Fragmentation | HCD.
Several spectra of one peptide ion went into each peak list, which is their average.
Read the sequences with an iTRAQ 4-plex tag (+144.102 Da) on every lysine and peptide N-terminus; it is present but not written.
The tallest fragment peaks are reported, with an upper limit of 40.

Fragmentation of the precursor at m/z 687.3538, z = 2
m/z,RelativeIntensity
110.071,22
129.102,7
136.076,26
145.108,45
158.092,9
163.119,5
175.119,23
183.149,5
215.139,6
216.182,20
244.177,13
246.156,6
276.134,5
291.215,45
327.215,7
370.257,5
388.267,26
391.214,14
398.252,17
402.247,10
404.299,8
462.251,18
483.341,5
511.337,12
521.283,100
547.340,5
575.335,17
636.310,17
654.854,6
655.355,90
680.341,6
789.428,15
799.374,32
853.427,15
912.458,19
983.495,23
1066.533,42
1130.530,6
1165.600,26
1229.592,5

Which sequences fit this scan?
VM[Oxidation]ALYDFQAR
ID confidence: firm, 99%

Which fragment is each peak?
{"Y immonium": 136.076, "intact tag": 145.108, "y1-NH3": 158.092, "y1": 175.119, "a1": 216.182, "b1": 244.177, "y2": 246.156, "int. FQ": 276.134, "b2-CH4SO": 327.215, "b2": 391.214, "b3-CH4SO": 398.252, "b3": 462.251, "b4-CH4SO": 511.337, "y4": 521.283, "a4": 547.340, "b4": 575.335, "y5": 636.310, "parent-CH4SO²⁺": 655.355, "b6-CH4SO": 789.428, "y6": 799.374, "b6": 853.427, "y7": 912.458, "y8": 983.495, "y9-CH4SO": 1066.533, "y9": 1130.530}